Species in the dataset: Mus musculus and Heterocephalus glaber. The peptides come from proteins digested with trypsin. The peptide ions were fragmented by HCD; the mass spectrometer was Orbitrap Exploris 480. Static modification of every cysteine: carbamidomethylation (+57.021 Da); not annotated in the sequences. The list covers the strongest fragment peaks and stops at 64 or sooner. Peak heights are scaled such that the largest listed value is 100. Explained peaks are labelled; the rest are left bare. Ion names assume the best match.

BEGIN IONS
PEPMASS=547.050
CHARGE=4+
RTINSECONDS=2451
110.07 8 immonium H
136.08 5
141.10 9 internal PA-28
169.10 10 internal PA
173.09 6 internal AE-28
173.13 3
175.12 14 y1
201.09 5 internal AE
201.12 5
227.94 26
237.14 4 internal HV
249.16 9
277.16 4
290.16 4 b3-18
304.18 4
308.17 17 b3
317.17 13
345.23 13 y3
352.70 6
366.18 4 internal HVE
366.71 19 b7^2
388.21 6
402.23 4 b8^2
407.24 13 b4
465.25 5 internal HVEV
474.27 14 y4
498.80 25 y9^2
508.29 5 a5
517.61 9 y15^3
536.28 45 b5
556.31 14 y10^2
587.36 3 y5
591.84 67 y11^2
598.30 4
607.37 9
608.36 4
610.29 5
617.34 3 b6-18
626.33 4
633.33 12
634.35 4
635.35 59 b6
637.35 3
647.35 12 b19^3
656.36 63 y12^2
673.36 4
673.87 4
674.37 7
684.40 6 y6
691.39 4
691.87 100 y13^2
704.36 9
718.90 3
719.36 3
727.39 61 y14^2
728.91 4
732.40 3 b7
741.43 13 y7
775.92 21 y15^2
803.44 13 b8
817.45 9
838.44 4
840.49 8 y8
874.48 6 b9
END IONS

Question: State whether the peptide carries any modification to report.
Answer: Yes. Present: deamidation on Q18.

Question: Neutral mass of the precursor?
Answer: M = (m/z − 1.00728) × 4 = 2184.171 Da.

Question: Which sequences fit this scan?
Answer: GIHVEVPAAEADRVGPLQ(+0.98)VAR - secure, 99%

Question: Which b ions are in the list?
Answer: b3, b4, b5, b6, b7, b8, b9 and b19.

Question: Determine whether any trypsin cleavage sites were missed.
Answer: The sequence shows 1: after R13.

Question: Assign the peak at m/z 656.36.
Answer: Ion y12^2 is the peak at m/z 656.36: the last 12 residues (EADRVGPLQVAR), charge 2+.